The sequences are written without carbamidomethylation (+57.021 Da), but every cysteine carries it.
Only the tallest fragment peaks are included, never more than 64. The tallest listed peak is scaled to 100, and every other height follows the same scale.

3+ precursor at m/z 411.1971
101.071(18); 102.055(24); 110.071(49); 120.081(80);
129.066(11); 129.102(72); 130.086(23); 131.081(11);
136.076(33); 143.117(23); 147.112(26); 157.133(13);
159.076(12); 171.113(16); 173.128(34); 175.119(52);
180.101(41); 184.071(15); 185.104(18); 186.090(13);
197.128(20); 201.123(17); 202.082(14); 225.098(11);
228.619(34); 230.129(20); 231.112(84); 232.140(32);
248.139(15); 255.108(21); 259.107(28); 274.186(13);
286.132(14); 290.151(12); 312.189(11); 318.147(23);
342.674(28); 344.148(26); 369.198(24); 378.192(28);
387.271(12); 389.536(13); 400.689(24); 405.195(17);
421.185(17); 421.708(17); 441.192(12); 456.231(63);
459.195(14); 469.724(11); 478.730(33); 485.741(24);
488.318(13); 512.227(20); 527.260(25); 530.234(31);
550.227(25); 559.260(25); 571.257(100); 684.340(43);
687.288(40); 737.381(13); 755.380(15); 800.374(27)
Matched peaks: 175.119 = y1 +R | 232.140 = y2 +G | 369.198 = y3 +H | 185.104 = y3^2 | 456.231 = y4 +S | 228.619 = y4^2 | 571.257 = y5 +D | 286.132 = y5^2 | 684.340 = y6 +L | 342.674 = y6^2 | 755.380 = y7 +A | 378.192 = y7^2 | 421.708 = y8^2 +S | 478.730 = y10^2 +GG | 469.724 = y10-18^2 | 259.107 = b2-17 | 459.195 = b5-18 | 530.234 = b6-18 | 101.071 = a1 | 248.139 = a2 | 405.195 = prec-18^3 | 131.081 = internal SA-28 | 159.076 = internal SA | 184.071 = internal GGS-18 | 202.082 = internal GGS | 225.098 = internal SH | 110.071 = immonium H | 120.081 = immonium F
Likeliest peptide: QFGGSALDSHGR (99%)
Modified residues: none | Bonds covered: 9 of 11 | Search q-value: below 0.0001 | Measured neutral mass: 1230.569 Da

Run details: The sample analysed here came from Marchantia polymorpha. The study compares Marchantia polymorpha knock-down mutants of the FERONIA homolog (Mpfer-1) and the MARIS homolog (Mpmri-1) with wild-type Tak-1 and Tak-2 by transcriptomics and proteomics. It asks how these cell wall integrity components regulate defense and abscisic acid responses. Sample conditions: run type: fraction series; material: thallus with rhizoids; pooled conditions: Tak-1, Tak-2, Mpfer-1, Mpmri-1; extract: strong cation exchange fractionation; fraction: SCX fraction 8. The protease used was trypsin. Fragmentation by HCD; spectra measured on Q Exactive Plus.